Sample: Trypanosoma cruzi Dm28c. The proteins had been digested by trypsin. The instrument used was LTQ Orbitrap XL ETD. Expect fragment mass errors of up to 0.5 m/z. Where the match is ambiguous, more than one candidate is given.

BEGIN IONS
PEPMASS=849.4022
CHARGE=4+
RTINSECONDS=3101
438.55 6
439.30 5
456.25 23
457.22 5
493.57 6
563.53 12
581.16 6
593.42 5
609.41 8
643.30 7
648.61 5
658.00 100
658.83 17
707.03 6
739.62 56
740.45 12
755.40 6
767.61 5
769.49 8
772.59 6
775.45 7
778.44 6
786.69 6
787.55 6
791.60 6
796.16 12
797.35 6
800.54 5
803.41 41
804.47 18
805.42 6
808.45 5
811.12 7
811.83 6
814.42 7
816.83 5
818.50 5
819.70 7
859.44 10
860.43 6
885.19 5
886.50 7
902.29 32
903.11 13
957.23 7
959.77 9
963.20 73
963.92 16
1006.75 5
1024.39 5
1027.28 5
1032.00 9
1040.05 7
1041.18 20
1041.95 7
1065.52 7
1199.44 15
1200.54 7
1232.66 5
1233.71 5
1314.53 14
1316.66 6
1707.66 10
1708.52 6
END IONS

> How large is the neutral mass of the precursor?
From (m/z − 1.00728) × 4 we get 3393.580 Da.

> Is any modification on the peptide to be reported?
No, none to report.

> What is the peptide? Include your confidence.
YDTEPTEKTPDEWDPIYPGGGGSVPLHPSPR
Confidence: 0.99

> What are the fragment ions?
y4	456.25
y5	593.42
y7	803.41
y13^2	609.41
y14	1314.53
y14^2	658.00
y15^2	739.62
y16^2	796.16
y17^3	563.53
y27^3	963.20
b9	1065.52
b14	1707.66
b16^2	959.77
b17^2	1041.18
b17-H2O^2	1032.00
y18^2 or y8	902.29
y4 13C	457.22
y7 13C	804.47
b14 13C	1708.52